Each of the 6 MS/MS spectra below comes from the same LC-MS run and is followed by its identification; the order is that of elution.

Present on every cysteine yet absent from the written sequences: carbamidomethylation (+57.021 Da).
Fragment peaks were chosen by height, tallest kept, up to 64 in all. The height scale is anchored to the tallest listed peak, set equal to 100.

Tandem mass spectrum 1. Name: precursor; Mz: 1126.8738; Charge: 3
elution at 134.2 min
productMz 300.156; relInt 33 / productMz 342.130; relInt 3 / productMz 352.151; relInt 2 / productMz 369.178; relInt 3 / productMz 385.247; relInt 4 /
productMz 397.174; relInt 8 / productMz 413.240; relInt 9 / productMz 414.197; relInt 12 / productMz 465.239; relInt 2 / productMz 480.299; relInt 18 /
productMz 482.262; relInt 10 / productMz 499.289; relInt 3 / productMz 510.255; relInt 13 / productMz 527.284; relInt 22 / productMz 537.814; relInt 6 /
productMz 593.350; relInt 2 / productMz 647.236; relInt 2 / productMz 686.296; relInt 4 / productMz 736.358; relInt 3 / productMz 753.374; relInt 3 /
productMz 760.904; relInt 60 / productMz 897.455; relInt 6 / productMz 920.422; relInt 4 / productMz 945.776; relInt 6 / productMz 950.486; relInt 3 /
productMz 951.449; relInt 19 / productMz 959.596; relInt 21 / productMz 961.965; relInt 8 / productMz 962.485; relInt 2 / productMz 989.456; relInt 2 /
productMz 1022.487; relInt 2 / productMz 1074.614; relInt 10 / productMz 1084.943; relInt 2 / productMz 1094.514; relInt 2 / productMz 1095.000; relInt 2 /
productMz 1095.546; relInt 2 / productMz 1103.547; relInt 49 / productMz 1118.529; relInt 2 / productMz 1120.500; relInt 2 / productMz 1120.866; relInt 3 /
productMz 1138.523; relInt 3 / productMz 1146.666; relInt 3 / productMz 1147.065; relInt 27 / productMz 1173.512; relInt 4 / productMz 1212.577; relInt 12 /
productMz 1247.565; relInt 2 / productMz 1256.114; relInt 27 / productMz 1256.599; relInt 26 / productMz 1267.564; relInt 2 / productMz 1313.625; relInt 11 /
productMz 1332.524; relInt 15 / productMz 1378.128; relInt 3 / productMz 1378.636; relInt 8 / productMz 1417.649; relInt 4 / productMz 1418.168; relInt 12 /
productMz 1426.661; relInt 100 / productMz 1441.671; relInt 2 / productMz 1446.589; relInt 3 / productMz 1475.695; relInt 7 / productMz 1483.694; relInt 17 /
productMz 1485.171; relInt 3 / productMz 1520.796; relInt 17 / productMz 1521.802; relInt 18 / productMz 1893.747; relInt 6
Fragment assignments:
593.350  y5
959.596  y8 +PIR
480.299  y8 2+
1074.614  y9 +D
537.814  y9 2+
1520.796  y13
760.904  y13 2+
897.455  y16 2+ +ASD
961.965  y17 2+ +E
1103.547  y20 2+ +PSV
1147.065  y21 2+ +S
1212.577  y22 2+ +M
1256.114  y23 2+ +S
1313.625  y24 2+ +D
1378.128  y25 2+ +E
1426.661  y26 2+ +P
1483.694  y27 2+ +N
300.156  b3 +IGE
413.240  b4 +L
527.284  b5 +N
753.374  b7 +PE
1173.512  b11
1247.565  y23-NH3 2+
1417.649  y26-H2O 2+
1418.168  y26-NH3 2+
510.255  b5-NH3
736.358  b7-NH3
385.247  a4
499.289  a5
1120.866  precursor-H2O 3+
342.130  internal PED
414.197  internal GELN
647.236  internal PEDSMS
1378.636  y25 2+ isotope
1521.802  y13 isotope
Leading candidate: IGELNPEDSMSPSVEASDPYADDPIRHPALR
Est. probability: 0.99
Other candidates: nothing close
PTMs: none | Explained intensity: 79% | Bond coverage: 15 of 30

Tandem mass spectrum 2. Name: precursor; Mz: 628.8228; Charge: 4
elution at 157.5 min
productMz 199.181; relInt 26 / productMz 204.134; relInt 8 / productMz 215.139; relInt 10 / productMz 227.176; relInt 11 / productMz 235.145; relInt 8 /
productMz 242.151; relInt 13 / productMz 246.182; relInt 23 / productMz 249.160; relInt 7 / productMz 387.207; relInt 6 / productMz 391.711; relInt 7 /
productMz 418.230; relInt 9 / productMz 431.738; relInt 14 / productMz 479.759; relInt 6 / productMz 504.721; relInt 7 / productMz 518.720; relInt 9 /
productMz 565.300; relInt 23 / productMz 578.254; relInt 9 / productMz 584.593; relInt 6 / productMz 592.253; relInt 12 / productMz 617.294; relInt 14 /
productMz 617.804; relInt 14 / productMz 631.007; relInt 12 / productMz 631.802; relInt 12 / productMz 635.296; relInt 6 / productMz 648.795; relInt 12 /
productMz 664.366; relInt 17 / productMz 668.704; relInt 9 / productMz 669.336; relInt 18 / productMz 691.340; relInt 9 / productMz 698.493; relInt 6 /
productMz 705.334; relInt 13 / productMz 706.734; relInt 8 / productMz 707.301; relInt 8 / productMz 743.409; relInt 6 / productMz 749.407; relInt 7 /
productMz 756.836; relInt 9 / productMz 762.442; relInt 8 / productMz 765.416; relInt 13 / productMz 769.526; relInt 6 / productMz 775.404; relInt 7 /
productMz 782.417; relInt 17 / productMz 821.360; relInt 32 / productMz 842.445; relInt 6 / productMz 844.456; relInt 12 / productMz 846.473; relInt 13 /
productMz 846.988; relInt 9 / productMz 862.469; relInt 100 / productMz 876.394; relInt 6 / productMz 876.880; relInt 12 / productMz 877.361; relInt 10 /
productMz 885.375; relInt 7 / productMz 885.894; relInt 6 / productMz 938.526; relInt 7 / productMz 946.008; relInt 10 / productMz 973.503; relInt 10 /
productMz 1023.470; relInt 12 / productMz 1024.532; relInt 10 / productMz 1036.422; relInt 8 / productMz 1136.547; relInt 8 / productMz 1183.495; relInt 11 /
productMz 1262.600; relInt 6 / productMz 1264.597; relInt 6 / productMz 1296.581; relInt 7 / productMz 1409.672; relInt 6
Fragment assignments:
246.182  y2 +VK
418.230  y4 +GD
565.300  y5 +F
664.366  y6 +V
765.416  y7 +T
862.469  y8 +P
431.738  y8 2+
227.176  b2 +LL
387.207  b3 +C
1262.600  b13
631.802  b13 2+
1409.672  b14 +F
705.334  b14 2+
844.456  y8-H2O
973.503  y9-NH3
199.181  a2
617.294  internal PTVFGD
Leading candidate: LLCGGGAAADRGYFIQPTVFGDVK
Est. probability: 0.90
Other candidates: nothing close
PTMs: only the fixed ones | Explained intensity: 42% | Bond coverage: 10 of 23

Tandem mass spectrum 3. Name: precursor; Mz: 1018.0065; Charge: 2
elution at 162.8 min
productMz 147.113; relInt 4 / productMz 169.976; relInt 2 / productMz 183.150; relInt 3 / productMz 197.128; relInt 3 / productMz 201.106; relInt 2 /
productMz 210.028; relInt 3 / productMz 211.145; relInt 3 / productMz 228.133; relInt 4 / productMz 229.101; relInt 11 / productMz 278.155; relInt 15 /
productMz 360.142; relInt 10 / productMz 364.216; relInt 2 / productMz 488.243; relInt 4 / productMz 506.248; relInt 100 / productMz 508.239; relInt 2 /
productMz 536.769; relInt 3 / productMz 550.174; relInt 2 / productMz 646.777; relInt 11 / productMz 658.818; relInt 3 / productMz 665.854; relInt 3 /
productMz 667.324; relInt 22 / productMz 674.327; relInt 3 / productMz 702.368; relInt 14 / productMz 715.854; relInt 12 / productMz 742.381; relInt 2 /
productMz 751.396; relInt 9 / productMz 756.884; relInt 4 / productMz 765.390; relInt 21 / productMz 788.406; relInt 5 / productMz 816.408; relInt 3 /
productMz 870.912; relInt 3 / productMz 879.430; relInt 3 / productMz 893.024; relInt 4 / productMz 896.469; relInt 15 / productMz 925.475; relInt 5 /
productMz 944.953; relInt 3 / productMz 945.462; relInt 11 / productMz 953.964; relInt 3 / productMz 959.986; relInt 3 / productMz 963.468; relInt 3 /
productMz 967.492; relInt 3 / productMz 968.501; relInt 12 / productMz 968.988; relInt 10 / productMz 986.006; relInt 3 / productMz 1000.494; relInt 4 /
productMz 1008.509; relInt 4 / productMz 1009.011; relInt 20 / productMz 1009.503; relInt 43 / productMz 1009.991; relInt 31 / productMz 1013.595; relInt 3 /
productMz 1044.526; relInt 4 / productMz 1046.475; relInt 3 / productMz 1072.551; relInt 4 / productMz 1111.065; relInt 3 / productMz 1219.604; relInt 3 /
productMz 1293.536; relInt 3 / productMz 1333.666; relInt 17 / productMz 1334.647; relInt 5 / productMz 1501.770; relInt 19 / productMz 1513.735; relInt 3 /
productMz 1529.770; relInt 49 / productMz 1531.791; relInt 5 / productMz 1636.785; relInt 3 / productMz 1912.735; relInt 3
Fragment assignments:
147.113  y1 +K
278.155  y2 +M
506.248  y4 +PM
702.368  y6 +PV
816.408  y7 +N
963.468  y8 +F
896.469  y15 2+
953.964  y16 2+ +D
788.406  b7
925.475  b8 +H
1072.551  b9 +F
536.769  b9 2+
1219.604  b10 +F
1333.666  b11 +N
667.324  b11 2+
715.854  b12 2+ +P
1529.770  b13 +V
765.390  b13 2+
879.430  b15 2+ +PM
944.953  b16 2+ +M
945.462  y16-NH3 2+
658.818  b11-NH3 2+
756.884  b13-NH3 2+
870.912  b15-NH3 2+
1501.770  a13
1009.011  precursor-H2O 2+
1009.503  precursor-NH3 2+
197.128  internal PV
201.106  internal PM-CO
229.101  internal PM
360.142  internal PMM
Leading candidate: QDRFAGLHFFNPVPMMK
Est. probability: 0.99
Other candidates: nothing close
PTMs: none | Explained intensity: 73% | Bond coverage: 11 of 16

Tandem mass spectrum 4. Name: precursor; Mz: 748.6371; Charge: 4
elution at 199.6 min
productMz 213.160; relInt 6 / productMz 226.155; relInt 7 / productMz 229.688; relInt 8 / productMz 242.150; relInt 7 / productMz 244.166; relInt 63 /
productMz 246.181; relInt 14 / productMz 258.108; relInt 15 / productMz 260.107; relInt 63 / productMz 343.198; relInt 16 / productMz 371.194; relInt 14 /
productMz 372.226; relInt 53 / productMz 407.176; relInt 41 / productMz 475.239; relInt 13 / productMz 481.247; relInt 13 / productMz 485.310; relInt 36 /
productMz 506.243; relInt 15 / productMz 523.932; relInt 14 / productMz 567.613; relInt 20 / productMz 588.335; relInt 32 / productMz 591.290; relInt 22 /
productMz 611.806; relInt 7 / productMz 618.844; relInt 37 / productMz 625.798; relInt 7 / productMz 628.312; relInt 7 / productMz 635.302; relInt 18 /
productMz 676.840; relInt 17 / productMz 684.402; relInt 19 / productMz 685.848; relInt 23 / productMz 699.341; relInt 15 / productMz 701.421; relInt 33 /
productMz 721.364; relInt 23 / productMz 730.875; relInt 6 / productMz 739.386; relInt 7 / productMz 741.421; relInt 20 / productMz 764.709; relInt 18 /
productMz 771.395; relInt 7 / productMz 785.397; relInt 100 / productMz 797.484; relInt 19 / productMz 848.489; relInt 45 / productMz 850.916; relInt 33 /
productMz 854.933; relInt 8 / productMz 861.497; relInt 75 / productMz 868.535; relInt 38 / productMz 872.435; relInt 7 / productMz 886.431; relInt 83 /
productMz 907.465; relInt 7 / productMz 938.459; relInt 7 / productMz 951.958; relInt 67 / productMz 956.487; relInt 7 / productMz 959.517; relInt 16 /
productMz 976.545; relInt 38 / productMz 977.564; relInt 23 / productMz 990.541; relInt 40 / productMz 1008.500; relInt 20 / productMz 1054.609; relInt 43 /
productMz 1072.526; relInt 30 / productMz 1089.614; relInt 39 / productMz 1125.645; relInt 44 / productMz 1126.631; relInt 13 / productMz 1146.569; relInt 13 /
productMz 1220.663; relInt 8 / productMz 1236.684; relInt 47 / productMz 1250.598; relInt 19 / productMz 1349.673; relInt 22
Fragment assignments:
244.166  y2 +PK
588.335  y6
701.421  y7 +I
848.489  y8 +F
976.545  y9 +Q
1220.663  y11 +ML
685.848  b12 2+
721.364  b13 2+ +A
481.247  b13 3+
785.397  b14 2+ +Q
523.932  b14 3+
850.916  b15 2+ +M
567.613  b15 3+
886.431  b16 2+ +A
591.290  b16 3+
951.958  b17 2+ +M
1008.500  b18 2+ +L
1072.526  b19 2+ +Q
226.155  y2-H2O
242.150  y5-H2O 2+
684.402  y7-NH3
959.517  y9-NH3
676.840  b12-H2O 2+
260.107  internal QM
Leading candidate: LRPDRVAM[Oxidation]QDATAQMAMLQFISSGLPK
Est. probability: 0.90
Other candidates: nothing close
PTMs: oxidation on M8 | Explained intensity: 48% | Bond coverage: 11 of 26

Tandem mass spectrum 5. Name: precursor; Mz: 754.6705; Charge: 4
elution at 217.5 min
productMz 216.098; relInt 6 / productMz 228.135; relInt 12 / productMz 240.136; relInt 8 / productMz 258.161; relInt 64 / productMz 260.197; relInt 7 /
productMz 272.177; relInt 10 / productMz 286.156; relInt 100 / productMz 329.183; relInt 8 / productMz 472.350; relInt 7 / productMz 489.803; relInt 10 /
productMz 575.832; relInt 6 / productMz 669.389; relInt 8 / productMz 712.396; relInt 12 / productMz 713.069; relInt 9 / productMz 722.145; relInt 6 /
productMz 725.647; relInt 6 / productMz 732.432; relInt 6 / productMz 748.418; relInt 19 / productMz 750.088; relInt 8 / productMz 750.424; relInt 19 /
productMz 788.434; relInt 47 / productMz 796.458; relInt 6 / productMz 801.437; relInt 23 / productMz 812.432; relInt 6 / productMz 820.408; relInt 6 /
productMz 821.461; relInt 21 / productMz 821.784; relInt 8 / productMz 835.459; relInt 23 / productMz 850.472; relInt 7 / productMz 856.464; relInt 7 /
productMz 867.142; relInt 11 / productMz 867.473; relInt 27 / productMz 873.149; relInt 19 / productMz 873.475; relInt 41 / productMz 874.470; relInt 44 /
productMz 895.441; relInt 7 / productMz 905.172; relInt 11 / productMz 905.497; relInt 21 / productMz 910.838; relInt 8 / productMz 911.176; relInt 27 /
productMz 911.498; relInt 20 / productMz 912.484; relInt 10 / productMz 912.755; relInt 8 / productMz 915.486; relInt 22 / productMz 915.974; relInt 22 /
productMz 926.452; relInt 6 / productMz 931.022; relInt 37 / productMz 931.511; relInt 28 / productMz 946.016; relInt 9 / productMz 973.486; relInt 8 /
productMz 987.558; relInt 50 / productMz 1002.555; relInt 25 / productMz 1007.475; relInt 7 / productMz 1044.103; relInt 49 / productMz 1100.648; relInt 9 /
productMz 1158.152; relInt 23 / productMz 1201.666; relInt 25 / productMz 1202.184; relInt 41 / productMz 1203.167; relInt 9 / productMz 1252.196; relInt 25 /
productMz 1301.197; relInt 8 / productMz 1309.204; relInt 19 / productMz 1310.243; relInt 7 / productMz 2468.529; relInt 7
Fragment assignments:
260.197  y2 +LK
472.350  y4 +VI
874.470  y15 2+
931.022  y16 2+ +I
987.558  y17 2+ +L
1044.103  y18 2+ +I
1100.648  y19 2+ +I
1158.152  y20 2+ +D
1201.666  y21 2+ +S
801.437  y21 3+
1252.196  y22 2+ +T
1309.204  y23 2+ +N
873.149  y23 3+
910.838  y24 3+ +I
286.156  b2 +VW
258.161  a2
750.424  precursor-NH3 4+
216.098  internal NT
228.135  internal IN
329.183  internal INT
Leading candidate: VWINTSDIILIGLRDYQDNKADVILK
Est. probability: 0.90
Other candidates: nothing close
PTMs: none | Explained intensity: 47% | Bond coverage: 12 of 25

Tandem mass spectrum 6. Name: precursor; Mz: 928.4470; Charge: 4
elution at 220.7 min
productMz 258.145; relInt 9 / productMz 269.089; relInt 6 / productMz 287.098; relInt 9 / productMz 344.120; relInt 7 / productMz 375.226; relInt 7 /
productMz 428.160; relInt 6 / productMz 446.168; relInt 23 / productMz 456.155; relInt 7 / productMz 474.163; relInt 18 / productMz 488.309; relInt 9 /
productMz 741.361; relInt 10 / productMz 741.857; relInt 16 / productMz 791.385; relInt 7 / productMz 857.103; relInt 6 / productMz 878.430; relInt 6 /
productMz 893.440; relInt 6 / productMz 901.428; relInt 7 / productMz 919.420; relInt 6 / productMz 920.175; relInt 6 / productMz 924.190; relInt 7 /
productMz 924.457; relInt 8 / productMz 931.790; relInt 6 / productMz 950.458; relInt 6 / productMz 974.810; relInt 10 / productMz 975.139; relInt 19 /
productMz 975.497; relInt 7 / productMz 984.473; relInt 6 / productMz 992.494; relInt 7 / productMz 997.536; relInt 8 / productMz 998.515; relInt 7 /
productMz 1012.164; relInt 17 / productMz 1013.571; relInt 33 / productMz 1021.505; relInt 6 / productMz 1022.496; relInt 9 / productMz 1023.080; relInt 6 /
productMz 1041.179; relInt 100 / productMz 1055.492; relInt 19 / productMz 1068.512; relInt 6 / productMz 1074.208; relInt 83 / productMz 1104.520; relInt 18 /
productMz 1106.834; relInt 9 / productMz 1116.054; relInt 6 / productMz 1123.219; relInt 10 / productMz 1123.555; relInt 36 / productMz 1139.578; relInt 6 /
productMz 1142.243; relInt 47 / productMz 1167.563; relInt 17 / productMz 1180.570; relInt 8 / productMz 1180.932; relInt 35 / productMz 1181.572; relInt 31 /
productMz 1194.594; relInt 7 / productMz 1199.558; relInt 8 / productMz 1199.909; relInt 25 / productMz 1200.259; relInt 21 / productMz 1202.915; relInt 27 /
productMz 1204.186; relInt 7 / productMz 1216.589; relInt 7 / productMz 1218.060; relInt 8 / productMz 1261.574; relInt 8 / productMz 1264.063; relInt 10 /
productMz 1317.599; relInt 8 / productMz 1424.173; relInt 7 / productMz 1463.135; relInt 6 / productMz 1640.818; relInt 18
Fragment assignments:
375.226  y3 +VEK
488.309  y4 +L
1013.571  y8
1640.818  y14
878.430  y15 2+ +D
1116.054  y18 2+ +YRR
1012.164  y25 3+
1041.179  y26 3+ +S
1074.208  y27 3+ +V
1123.219  y28 3+ +F
1142.243  y29 3+ +G
1180.570  y30 3+ +D
287.098  b3 +NGD
344.120  b4 +G
919.420  b9
258.145  y2-H2O
269.089  b3-H2O
474.163  b5-NH3
924.190  precursor-NH3 4+
1123.555  y28 3+ isotope
Leading candidate: NGDGFVSLEEFLGDYRRDPTANEDPEWILVEK
Est. probability: 0.90
Other candidates: nothing close
PTMs: none | Explained intensity: 48% | Bond coverage: 13 of 31

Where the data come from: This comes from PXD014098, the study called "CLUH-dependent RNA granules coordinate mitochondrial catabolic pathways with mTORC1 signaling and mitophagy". Sample species: Mus musculus. Recorded for this sample: material: primary hepatocytes; genotype: liver-specific Cluh knockout. Digestion of the proteins employed trypsin. Fragmentation: HCD; instrument: Q Exactive.